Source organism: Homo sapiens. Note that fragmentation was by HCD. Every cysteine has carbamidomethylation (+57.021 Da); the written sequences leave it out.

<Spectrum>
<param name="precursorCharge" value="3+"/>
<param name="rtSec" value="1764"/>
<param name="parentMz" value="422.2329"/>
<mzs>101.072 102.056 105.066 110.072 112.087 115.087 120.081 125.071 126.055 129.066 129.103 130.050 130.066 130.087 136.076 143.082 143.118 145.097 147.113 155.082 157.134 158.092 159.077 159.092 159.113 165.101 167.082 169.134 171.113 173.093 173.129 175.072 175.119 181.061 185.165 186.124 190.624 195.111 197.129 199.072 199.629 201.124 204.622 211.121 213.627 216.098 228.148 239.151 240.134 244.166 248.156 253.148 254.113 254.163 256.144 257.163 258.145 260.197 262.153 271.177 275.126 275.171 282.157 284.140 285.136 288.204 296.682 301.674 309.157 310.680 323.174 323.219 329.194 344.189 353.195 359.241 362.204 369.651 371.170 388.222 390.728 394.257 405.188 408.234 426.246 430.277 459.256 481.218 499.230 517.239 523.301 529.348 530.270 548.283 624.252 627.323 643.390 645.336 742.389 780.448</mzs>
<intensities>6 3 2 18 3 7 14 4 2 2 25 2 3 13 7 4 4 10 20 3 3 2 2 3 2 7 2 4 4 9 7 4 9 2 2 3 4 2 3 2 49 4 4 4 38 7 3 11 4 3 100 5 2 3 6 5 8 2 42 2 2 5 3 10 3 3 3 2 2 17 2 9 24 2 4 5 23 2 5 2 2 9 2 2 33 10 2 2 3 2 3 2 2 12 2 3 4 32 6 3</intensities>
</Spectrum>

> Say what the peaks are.
b5++ at 262.153 | b4++ at 213.627 | b4+ at 426.246 | y5+ at 645.336 | y1-H2O+ at 129.103 | b3+ at 329.194 | y3+ at 362.204 | y1+ at 147.113 | b6++ at 310.680 | y1-NH3+ at 130.087 | y4+ at 548.283 | internal PW at 284.140 | a2+ at 145.097 | b2+ at 173.093 | y2-NH3+ at 258.145 | internal SQ at 216.098 | b3++ at 165.101 | y6+ at 742.389 | Imm-Q at 101.072 | internal PW-CO at 256.144 | y2+ at 275.171 | internal PWS at 371.170 | b5-H2O++ at 253.148 | y2-H2O+ at 257.163 | b4-H2O++ at 204.622 | internal PWSQ at 499.230 | Imm-W at 159.092 | y5-H2O+ at 627.323 | b5+ at 523.301 | internal RP at 254.163 | b2-H2O+ at 155.082 | Imm-R-NH3 at 112.087 | b6-H2O++ at 301.674 | y5++ at 323.174 | y4-H2O+ at 530.270 | b4-H2O+ at 408.234 | internal PP at 195.111 | y3-H2O+ at 344.189

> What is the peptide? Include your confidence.
  TARPPPPWSQK - very strong

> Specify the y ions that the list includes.
y1, y2, y3, y4, y5 and y6.

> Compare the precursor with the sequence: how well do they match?
That is an error of +3.5 ppm, since the calculated m/z is 422.2314.